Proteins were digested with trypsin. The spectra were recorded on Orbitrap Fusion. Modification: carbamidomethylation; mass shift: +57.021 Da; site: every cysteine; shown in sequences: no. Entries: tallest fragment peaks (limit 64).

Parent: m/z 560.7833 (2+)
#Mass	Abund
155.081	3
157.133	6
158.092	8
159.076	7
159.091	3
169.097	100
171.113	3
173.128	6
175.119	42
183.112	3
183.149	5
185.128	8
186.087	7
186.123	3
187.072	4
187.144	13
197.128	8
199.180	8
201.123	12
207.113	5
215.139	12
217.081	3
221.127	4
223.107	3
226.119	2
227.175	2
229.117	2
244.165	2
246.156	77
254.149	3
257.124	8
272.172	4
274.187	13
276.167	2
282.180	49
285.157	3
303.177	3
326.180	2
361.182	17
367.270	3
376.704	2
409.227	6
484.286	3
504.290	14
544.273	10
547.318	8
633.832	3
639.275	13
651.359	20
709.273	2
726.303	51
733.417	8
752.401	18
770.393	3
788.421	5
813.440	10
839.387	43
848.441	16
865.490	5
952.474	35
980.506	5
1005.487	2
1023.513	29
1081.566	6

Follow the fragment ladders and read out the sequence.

From precursor m/z 560.7833 and charge 2+, the neutral mass comes to 1119.552 Da.

y-ion series, C-terminus onward, starting at 19.018 (water plus a proton):
y1 175.119: +156.101 = R
y2 246.156: +71.037 = A
y3 361.182: +115.026 = D
y5 639.275: +278.093 = maybe D + Y, or F + M, or M + M(+15.99); order not shown
y6 726.303: +87.028 = S
y7 839.387: +113.084 = L/I
y8 952.474: +113.087 = L/I
y9 1023.513: +71.039 = A
From the last y ion to the whole peptide (MH+): 97.05 = P

b ladder from the N-terminus, baseline proton = 1.007:
b2 169.097: +168.090 = maybe A + P; order not shown
b3 282.180: +113.083 = L/I

From these steps alone: PALLS<278.093>DAR. L = Leu or Ile.

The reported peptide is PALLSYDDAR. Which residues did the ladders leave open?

278.093 Da is YD, whose residues add up to 278.090.
Its calculated mass is 1119.556 Da, and the precursor gives 1119.552.

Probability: 0.99
Peak identities:
ion	m/z
y1 +R	175.119
y2 +A	246.156
y3 +D	361.182
y5 +YD	639.275
y6 +S	726.303
y7 +L	839.387
y8 +L	952.474
y9 +A	1023.513
b2 +PA	169.097
b3 +L	282.180
y1-NH3	158.092
y6-NH3	709.273
int. AL-CO	157.133
int. DA-CO	159.076
int. LS-CO	173.128
int. LS-H2O	183.112
int. AL	185.128
int. DA	187.072
int. LL-CO	199.180
int. LS	201.123
int. LL	227.175